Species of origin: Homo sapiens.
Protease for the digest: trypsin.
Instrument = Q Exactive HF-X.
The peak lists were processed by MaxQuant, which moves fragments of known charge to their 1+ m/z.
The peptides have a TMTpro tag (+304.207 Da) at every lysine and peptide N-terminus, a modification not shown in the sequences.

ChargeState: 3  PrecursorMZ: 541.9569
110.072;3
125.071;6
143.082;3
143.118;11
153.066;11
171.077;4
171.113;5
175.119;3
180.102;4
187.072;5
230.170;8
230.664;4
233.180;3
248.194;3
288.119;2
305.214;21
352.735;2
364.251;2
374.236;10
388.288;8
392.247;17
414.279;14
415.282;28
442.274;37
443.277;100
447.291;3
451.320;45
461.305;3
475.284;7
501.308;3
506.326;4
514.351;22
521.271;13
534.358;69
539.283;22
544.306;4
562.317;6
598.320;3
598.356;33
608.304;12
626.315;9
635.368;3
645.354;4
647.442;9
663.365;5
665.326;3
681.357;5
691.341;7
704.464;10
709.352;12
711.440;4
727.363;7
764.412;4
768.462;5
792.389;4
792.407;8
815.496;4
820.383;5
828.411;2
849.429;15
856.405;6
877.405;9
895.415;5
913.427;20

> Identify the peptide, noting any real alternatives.
SM(ox)STEGLM(ox)K
Posterior probability: 99%
Other candidates: none in contention

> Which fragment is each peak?
288.119,TEG internal
305.214,tag ion
364.251,a1
392.247,b1
451.320,y1
475.284,b2-CH4SO
521.271,b2-H2O
534.358,y2-CH4SO
539.283,b2
562.317,b3-CH4SO
598.320,a3
598.356,y2
608.304,b3-H2O
626.315,b3
647.442,y3-CH4SO
663.365,b4-CH4SO
704.464,y4-CH4SO
709.352,b4-H2O
711.440,y3
727.363,b4
768.462,y4
792.407,b5-CH4SO
828.411,a5
849.429,b6-CH4SO
856.405,b5
895.415,b6-H2O
913.427,b6

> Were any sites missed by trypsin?
None present.

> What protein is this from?
Citrate synthase, mitochondrial (CS, O75390), residues 451 to 459.

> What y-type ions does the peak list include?
y1, y2, y3 and y4.

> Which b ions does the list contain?
b1, b2, b3, b4, b5 and b6.